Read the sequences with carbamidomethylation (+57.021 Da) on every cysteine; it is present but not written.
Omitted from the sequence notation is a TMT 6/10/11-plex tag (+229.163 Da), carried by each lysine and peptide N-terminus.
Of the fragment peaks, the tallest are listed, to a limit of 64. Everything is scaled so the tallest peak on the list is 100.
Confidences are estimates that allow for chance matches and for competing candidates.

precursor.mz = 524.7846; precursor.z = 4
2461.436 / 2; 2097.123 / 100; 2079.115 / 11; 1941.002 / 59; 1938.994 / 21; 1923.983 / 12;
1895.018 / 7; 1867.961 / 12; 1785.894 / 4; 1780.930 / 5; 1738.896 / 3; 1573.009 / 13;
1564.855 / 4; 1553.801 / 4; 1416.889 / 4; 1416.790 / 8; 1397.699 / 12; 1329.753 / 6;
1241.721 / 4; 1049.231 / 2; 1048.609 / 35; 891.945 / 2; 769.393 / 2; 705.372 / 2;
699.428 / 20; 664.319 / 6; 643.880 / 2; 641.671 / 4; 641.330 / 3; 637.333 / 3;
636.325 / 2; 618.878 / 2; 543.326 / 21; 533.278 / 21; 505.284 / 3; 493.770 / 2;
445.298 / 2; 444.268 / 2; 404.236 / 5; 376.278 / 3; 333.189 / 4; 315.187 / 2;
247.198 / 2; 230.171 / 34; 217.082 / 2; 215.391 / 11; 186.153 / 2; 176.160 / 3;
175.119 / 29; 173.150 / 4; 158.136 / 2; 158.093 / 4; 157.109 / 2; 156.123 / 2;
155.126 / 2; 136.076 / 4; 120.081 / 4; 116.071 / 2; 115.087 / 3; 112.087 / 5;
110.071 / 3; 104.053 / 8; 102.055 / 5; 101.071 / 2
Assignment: SSEMSSSKDRPLSAR, probability 0.99
PTMs: only the fixed ones; Formula: C80[13C]8H152N24[15N]2O30S; Theoretical neutral mass: 2095.1097 Da; Bond coverage: 7 of 14; Protein match: Serine/threonine-protein kinase Nek4 (NEK4, P51957); Organism: Homo sapiens; Order not fixed by the main ion series: S1-S2, S5-D9, P11-L12, S13-A14
Annotated peaks:
175.12 y1
333.19 y3
543.33 y5
699.43 y6
404.24 b2
533.28 b3
664.32 b4
1397.70 b9
1553.80 b10
157.11 y1-H2O
158.09 y1-NH3
1241.72 y9-NH3
505.28 a3
636.33 a4
102.06 imm. E
104.05 imm. M
112.09 imm. R-NH3
230.17 tag ion

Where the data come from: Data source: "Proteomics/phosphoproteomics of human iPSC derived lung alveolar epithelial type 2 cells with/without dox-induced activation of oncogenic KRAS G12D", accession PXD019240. The sample was prepared from Homo sapiens. Conditions of this sample: strain: iPSC line with NKX2-1 GFP and SFTPC tdTomato reporters; material: iPSC-derived alveolar epithelial type 2 cells; genotype: doxycycline-inducible KRAS G12D in AAVS1; extract: whole proteome; tmt mix: doxycycline vs vehicle. The digesting enzyme was trypsin. Spectra from Q Exactive HF-X. Fragment peaks have been charge-reduced to 1+ wherever their charge could be determined.